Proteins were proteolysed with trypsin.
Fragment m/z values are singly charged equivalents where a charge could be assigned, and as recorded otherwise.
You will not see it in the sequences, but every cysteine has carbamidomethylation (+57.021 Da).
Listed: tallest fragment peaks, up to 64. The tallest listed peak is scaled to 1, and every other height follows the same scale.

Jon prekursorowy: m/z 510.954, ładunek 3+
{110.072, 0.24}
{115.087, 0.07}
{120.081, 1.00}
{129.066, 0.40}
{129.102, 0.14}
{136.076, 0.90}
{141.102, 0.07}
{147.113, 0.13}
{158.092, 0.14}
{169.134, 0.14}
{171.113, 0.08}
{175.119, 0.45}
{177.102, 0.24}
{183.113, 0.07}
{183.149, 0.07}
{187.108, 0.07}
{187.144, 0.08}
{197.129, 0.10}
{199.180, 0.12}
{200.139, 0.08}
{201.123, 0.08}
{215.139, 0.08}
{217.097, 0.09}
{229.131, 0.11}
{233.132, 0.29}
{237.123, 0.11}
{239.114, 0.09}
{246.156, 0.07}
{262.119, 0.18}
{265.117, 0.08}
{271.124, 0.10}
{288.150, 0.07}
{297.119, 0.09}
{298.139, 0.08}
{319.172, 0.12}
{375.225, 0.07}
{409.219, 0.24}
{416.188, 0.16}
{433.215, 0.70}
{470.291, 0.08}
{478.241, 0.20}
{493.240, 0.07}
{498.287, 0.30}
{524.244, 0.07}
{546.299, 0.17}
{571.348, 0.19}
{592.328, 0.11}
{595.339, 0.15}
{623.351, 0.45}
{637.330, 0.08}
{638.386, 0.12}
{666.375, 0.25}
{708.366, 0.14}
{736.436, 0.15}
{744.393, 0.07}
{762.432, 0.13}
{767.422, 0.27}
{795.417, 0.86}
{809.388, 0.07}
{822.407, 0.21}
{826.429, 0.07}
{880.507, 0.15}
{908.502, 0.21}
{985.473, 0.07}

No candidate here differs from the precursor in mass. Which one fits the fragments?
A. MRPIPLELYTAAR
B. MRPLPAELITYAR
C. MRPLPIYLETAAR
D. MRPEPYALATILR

B, namely MRPLPAELITYAR.

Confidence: 99%
Fragment annotation:
Imm-Y	136.076
y1-NH3+	158.092
y1+	175.119
y2-NH3+	229.131
y2+	246.156
b2-NH3+	271.124
b2+	288.150
int. PAE	298.139
y3+	409.219
a4+	470.291
y4-NH3+	493.240
b4+	498.287
b5+	595.339
y5+	623.351
b6+	666.375
y6+	736.436
a7+	767.422
b7+	795.417
a8+	880.507
b8+	908.502